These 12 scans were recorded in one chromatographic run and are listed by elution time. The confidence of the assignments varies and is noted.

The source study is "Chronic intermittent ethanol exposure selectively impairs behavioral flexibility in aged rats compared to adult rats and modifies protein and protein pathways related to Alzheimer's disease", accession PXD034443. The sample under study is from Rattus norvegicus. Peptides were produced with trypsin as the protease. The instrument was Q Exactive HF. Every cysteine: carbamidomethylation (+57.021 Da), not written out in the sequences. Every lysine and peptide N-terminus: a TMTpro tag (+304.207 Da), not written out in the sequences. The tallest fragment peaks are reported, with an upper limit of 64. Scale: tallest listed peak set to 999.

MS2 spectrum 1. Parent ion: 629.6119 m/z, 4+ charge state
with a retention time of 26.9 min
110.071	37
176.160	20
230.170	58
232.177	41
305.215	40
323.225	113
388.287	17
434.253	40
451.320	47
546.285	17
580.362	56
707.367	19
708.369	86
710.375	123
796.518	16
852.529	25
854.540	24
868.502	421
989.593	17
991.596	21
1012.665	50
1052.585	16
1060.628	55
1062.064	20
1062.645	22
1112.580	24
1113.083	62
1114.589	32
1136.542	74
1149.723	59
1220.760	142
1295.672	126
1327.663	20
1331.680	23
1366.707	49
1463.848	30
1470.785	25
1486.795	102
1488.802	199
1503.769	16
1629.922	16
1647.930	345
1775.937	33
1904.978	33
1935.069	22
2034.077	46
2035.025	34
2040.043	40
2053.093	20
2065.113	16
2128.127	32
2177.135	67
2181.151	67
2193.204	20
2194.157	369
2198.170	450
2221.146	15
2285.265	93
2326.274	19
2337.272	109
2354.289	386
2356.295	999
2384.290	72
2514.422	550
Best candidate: not identified

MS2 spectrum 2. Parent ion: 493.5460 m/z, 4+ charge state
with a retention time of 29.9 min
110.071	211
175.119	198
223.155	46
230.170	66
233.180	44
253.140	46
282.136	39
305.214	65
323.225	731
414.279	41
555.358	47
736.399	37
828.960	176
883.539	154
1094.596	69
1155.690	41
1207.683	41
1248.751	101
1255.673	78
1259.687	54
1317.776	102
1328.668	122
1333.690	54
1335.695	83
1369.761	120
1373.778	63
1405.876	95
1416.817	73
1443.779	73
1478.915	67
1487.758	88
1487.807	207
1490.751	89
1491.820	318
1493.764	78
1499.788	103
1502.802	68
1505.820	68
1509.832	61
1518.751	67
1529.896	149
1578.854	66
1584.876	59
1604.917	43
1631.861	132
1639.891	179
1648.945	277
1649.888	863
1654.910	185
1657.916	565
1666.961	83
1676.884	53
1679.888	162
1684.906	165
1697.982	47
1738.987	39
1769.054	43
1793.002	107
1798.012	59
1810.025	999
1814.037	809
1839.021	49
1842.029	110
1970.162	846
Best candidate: unidentified

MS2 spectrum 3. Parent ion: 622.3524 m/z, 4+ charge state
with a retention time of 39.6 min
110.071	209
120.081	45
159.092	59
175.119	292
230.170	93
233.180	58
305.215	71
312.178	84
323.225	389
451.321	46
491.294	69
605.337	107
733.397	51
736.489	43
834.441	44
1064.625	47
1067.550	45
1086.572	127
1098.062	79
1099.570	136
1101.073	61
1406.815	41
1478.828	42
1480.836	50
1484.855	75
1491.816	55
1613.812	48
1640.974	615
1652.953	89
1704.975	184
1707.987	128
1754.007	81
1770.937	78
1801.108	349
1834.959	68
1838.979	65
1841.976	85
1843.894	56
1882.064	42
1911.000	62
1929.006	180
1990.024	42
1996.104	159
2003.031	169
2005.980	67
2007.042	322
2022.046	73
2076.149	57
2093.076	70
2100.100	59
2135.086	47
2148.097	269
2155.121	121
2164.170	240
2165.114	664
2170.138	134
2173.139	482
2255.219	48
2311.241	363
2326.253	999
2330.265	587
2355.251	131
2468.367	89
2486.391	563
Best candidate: unidentified

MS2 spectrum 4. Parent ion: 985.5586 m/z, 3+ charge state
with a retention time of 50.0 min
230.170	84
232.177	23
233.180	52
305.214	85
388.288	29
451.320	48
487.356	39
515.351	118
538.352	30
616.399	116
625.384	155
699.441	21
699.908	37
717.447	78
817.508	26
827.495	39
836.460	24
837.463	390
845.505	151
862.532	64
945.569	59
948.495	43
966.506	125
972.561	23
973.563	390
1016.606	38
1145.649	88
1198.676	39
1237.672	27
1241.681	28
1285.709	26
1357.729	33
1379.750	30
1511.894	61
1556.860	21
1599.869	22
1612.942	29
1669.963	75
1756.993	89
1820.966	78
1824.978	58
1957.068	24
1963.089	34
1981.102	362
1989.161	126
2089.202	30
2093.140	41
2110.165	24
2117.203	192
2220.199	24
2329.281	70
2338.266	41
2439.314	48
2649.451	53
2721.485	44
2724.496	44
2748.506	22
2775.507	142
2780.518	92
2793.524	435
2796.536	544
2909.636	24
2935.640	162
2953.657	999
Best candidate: not identified

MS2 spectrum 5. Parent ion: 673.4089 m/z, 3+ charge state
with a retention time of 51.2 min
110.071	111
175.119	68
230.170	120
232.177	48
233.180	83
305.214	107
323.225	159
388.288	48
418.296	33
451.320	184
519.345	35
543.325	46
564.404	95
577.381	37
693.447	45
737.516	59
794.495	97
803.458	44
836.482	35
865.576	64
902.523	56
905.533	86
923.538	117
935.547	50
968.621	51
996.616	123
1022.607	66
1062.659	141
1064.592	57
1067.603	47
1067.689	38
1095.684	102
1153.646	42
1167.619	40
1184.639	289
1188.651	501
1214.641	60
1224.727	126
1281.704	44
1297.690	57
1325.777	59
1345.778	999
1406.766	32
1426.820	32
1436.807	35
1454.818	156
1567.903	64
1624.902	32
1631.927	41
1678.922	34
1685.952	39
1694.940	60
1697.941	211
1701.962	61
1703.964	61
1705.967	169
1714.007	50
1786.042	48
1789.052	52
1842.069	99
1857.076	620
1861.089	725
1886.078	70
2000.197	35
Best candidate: no confident match

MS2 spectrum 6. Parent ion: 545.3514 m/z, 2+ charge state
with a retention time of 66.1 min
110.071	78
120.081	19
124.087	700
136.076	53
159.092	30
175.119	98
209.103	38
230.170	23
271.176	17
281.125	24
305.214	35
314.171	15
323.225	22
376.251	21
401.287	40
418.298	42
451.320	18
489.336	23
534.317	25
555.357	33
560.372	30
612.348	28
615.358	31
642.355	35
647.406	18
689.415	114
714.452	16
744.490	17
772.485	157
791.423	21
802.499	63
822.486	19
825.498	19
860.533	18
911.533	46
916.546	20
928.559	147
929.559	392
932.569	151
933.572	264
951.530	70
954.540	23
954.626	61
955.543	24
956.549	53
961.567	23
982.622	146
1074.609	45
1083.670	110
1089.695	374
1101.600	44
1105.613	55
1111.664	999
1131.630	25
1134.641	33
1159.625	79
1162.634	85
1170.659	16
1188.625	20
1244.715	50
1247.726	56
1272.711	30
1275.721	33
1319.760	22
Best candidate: AIAELIR
Match confidence: 30%
Could also be: ALAELLR (prob. 30%)
Leucine and isoleucine cannot be told apart here.
Explained peaks (first sequence): y1 175.119; y2-17 271.176; whole tag 305.214; b1 376.251; y3 401.287; b2 489.336; b3 560.372; b4 689.415; y6 714.452; b5 802.499; precursor 1089.695

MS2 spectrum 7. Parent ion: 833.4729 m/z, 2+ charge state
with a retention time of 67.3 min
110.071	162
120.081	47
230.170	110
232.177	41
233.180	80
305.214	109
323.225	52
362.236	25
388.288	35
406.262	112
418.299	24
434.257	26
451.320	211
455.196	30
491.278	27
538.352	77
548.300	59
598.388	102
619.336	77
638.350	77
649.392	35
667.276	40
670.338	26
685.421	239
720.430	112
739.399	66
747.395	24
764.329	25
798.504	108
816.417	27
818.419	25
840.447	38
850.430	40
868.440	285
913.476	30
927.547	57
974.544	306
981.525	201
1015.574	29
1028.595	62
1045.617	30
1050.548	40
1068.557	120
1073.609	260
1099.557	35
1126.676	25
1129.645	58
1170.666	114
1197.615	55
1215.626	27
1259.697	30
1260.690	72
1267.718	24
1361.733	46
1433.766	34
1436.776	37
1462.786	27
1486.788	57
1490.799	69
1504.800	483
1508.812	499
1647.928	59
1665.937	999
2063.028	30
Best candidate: unidentified

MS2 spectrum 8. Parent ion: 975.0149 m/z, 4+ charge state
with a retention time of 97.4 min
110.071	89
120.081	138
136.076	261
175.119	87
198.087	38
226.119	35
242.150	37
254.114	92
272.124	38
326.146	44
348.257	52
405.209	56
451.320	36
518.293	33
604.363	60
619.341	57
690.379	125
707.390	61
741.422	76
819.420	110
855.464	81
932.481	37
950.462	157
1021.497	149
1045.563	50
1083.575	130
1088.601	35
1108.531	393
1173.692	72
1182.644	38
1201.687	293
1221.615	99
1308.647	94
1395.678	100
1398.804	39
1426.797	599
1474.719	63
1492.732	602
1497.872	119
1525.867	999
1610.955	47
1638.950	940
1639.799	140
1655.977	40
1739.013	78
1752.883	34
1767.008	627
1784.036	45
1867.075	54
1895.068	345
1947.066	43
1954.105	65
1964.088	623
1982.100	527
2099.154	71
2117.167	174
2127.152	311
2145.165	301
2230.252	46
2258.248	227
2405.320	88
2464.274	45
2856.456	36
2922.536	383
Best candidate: no peptide assigned

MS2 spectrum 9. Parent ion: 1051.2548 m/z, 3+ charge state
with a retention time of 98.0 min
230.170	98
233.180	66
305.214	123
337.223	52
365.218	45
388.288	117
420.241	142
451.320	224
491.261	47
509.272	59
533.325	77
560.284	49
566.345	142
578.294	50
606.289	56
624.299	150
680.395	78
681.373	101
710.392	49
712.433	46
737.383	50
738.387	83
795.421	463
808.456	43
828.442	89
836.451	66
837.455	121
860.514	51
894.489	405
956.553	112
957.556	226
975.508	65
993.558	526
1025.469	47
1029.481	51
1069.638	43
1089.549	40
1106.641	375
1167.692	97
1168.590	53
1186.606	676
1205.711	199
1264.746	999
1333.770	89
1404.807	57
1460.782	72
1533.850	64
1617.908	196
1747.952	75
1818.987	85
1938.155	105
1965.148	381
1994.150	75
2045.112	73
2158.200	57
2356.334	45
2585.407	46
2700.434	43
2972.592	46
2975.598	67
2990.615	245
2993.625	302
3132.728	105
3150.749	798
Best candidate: no confident match

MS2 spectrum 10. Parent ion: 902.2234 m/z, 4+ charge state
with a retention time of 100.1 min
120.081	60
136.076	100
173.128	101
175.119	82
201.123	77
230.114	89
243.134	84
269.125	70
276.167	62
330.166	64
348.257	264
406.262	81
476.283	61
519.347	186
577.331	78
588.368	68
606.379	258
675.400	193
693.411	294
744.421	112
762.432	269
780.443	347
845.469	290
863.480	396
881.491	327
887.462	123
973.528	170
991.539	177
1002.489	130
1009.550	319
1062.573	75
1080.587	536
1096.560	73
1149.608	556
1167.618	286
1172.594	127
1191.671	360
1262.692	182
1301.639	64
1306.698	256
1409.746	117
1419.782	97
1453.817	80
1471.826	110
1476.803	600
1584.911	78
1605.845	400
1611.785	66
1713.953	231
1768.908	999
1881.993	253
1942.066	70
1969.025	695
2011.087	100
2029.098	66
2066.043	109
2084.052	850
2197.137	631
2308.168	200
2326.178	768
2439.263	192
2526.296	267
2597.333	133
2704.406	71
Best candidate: no reliable match

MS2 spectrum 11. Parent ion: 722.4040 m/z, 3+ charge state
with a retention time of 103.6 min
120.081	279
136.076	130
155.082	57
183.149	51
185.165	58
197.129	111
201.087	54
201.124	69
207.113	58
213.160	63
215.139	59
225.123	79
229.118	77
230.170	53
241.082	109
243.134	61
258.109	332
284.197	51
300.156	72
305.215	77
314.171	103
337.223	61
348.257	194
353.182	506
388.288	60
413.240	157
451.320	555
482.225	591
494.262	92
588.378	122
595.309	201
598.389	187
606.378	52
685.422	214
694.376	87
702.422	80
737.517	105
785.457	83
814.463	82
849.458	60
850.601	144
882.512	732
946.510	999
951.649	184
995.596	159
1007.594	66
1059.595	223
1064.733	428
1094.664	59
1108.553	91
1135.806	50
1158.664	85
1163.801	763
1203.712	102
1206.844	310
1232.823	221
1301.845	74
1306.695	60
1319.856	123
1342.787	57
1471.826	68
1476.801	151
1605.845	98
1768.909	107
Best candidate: no reliable match

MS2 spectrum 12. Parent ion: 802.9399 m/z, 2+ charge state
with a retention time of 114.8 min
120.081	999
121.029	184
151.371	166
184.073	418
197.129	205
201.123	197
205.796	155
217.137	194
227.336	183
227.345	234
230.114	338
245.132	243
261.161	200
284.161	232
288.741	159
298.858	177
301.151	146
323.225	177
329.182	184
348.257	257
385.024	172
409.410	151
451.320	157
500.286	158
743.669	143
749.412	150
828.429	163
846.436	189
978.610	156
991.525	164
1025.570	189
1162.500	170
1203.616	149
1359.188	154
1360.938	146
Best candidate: no confident match